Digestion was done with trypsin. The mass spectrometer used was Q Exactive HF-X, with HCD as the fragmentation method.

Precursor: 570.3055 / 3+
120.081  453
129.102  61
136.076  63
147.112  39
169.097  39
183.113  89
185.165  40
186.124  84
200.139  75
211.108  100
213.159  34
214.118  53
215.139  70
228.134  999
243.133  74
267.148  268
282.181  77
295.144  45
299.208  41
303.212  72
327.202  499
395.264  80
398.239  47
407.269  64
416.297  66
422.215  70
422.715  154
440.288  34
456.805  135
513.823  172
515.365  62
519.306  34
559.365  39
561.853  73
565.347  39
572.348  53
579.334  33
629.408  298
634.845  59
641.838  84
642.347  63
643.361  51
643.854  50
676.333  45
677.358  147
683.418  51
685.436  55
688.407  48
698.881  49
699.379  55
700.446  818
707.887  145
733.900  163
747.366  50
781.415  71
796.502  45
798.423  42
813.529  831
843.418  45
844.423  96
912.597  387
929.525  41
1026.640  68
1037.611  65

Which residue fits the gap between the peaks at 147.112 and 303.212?
The distance between the peaks is 156.100, which fits the residue mass of arginine (R), 156.101.

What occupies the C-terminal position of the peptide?
Lysine, written K.

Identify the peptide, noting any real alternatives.
FFEQLDQIEKQRK (0.99)

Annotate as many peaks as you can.
147.112 [y1], 303.212 [y2], 559.365 [y4], 688.407 [y5], 579.334 [y9^2], 643.361 [y10^2], 707.887 [y11^2], 781.415 [y12^2], 295.144 [b2], 129.102 [y1-18], 634.845 [y10-17^2], 698.881 [y11-18^2], 267.148 [a2], 120.081 [imm F], 699.379 [y11-18^2+i]
Looks chimeric with: LNVLANVIRK (2+), giving 228.134 [b2], 327.202 [b3], 416.297 [y3], 440.288 [b4], 515.365 [y4], 629.408 [y5], 700.446 [y6], 813.529 [y7], 912.597 [y8], 1026.640 [y9]